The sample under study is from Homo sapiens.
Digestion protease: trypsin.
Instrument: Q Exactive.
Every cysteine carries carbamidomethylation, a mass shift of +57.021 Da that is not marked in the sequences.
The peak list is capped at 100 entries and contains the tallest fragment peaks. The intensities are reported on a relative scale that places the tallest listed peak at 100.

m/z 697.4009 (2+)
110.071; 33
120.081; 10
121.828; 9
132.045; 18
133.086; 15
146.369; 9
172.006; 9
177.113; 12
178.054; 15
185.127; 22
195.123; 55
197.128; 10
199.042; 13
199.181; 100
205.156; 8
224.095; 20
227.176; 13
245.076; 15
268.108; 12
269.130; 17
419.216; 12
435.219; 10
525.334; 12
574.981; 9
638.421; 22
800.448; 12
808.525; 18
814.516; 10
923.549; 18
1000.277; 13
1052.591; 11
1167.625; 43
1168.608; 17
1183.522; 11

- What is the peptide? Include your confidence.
  * IIDEDGLLNLIR[+10.0083] - 99%

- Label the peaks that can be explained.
  185.13 is y1, 199.18 is a2, 227.18 is b2, 245.08 is internal DE, 525.33 is y4, 638.42 is y5, 808.53 is y7, 923.55 is y8, 1052.59 is y9, 1167.63 is y10

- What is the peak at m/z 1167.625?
  At m/z 1167.625 the ion is y10, which denotes the last 10 residues (DEDGLLNLIR), charge 1+.